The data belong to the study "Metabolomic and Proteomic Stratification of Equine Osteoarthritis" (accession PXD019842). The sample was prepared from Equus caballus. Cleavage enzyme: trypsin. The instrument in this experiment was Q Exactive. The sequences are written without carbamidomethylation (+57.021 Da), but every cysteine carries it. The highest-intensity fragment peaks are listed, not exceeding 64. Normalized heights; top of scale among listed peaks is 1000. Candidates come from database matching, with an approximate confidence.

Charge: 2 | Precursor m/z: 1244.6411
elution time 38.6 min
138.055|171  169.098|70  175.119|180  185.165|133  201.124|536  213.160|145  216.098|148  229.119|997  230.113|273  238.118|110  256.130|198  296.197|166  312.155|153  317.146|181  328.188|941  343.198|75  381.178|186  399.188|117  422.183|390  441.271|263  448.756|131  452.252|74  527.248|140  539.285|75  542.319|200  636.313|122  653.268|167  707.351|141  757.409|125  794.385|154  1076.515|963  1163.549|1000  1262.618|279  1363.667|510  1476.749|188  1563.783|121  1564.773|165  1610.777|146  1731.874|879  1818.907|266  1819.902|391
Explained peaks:
mz,ion
175.119,y1 +R
422.183,y3 +SC
636.313,y5 +TI
707.351,y6 +A
794.385,y7 +S
1076.515,y10 +PGQ
1163.549,y11 +S
1262.618,y12 +V
1363.667,y13 +T
1476.749,y14 +L
1563.783,y15 +S
1731.874,y17 +PA
1818.907,y18 +S
229.119,b2 +DI
328.188,b3 +V
441.271,b4 +L
542.319,b5 +T
757.409,b7 +QS
201.124,a2
169.098,int PA
185.165,int IV-CO
213.160,int IV
216.098,int QS
230.113,int TQ
238.118,int SPA-H2O
256.130,int SPA
317.146,int TQS
343.198,int LTQ
1564.773,y15+i
1819.902,y18+i
Rank 1: DIVLTQSPASLTVSPGQSATISCR
Reliability: 99%
Alternative assignments: none found
Molecular formula: C104H178N30O38S; Calculated monoisotopic mass: 2487.2639 Da; Intensity explained: 87%; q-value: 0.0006; Protein's organism: Equus caballus; Residues the ladder does not order: D1-I2, P8-A9, P15-Q17, T20-I21, S22-C23